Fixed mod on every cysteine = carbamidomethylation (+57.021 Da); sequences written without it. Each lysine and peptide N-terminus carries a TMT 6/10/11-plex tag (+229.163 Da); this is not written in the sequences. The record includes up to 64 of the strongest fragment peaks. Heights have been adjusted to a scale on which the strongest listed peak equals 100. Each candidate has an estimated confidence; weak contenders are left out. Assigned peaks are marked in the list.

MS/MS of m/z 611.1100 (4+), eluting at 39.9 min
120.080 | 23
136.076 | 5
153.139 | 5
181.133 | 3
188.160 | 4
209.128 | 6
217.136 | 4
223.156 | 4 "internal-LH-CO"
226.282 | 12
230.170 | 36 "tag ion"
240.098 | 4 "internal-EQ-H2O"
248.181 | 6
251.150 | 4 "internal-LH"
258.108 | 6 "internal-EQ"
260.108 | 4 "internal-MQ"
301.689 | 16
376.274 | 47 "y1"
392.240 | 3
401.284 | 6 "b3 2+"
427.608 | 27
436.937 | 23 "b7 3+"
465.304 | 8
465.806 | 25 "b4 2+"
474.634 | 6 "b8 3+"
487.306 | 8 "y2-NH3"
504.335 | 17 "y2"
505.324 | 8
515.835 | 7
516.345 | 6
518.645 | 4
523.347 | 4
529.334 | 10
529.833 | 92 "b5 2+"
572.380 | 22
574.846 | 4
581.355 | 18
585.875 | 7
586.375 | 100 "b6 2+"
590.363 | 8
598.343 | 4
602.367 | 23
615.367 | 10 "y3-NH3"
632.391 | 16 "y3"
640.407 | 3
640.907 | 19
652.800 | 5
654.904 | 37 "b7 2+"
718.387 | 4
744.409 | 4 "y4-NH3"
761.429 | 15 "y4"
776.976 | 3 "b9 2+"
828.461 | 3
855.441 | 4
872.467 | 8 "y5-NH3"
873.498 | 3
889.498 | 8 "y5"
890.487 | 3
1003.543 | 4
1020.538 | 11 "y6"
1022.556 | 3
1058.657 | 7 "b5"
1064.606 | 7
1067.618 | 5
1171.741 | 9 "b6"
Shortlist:
- TKLEQLHIMQEQQK | 99%
Modified residues: only the fixed ones
Formula: C99[13C]12H188N25[15N]3O30S
Theoretical neutral mass: 2440.4081 Da
Error: +1.2 ppm
Backbone bonds with an ion: 11 of 13
Protein: SCY1-like protein 2 (SCYL2, Q6P3W7)
Precursor neutral mass: 2440.411 Da

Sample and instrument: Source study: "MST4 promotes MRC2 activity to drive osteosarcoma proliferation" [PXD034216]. Sampled organism(s): Homo sapiens. The sample: strain: SaOS-2; material: osteosarcoma cells; tmt mix: MST4 overexpression and empty vector control, three replicates each. Proteins were digested with trypsin. MS2 spectra: HCD, acquired on Orbitrap Fusion.